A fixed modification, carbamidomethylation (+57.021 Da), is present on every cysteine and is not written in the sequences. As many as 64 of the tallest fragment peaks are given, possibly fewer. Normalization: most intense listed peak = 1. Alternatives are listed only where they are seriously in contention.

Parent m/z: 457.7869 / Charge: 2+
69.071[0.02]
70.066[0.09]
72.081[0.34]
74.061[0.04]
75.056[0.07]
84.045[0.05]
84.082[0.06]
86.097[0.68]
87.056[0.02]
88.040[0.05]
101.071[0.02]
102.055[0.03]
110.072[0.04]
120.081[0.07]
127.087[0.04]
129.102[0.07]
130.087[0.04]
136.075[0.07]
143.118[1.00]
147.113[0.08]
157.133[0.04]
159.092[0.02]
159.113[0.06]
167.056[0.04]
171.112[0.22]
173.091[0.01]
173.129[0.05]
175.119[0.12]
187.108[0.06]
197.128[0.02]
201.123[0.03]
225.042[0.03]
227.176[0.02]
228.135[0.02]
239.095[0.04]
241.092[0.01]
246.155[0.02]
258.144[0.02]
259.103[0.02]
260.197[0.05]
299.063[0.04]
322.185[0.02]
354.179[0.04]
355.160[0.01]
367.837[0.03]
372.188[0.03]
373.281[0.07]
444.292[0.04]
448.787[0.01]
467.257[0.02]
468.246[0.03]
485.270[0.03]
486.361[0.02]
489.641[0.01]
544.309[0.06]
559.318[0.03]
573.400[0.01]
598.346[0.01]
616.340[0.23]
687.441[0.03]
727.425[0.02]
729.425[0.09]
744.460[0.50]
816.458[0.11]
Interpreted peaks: [(147.113, "y1 +K"), (260.197, "y2 +I"), (373.281, "y3 +L"), (486.361, "y4 +I"), (573.400, "y5 +S"), (687.441, "y6 +N"), (744.460, "y7 +G"), (171.112, "b2 +GI"), (228.135, "b3 +G"), (129.102, "y1-H2O"), (130.087, "y1-NH3"), (143.118, "a2"), (448.787, "p-H2O++"), (173.129, "internal SI-CO"), (201.123, "internal SI"), (227.176, "internal IL"), (241.092, "internal GNS-H2O"), (259.103, "internal GNS"), (372.188, "internal IGNS"), (84.082, "imm K-NH3"), (86.097, "imm L/I"), (87.056, "imm N")]
Best candidate: GIGNSILIK, high
Chemical formula: C41H75N11O12; Theoretical neutral mass: 913.5597 Da; Mass error: -0.5 ppm; Taxon: Pseudomonas aeruginosa; Neutral mass: 913.559 Da; Stretches of unproven order: G1-I2

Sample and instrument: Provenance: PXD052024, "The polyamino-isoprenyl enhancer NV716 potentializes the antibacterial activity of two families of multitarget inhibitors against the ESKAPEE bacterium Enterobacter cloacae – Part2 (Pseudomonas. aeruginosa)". The sample derives from Pseudomonas aeruginosa BWHPSA046. Protease for the digest: trypsin. Run on Q Exactive Plus. Fragment m/z values are singly charged equivalents where a charge could be assigned, and as recorded otherwise.